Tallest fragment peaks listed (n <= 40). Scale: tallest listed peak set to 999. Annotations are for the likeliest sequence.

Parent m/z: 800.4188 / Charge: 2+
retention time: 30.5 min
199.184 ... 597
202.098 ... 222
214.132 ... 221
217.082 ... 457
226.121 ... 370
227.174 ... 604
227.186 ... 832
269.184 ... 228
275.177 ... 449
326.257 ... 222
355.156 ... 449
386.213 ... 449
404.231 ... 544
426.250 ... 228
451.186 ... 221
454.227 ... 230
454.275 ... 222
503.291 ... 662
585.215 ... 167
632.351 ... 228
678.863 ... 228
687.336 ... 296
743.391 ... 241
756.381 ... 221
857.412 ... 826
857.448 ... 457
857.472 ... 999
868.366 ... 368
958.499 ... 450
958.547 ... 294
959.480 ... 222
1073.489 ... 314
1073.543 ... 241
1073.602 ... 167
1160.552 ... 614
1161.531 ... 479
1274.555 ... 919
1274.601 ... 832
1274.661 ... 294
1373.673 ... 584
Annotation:
y3 +AGK 275.177
y5 +VE 503.291
y8 +PQE 857.448
y9 +T 958.499
y10 +D 1073.543
y11 +S 1160.552
y12 +N 1274.601
y13 +V 1373.673
y13 2+ 687.336
b2 +LL 227.174
b3 +V 326.257
b7 743.391
y4-H2O 386.213
a2 199.184
Top hit: LLVNSDTPQEVEAGK, 99%
PTMs: none
Elemental formula: C68H114N18O26
Mass error: +4.9 ppm
Explained intensity: 40%
Bond coverage: 8 of 14
Order taken from the database: P8-E10, V11-E12, A13-K15

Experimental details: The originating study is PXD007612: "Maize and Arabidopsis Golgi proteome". The study's record names Arabidopsis thaliana and Zea mays. Digestion: trypsin. Acquired on TripleTOF 5600.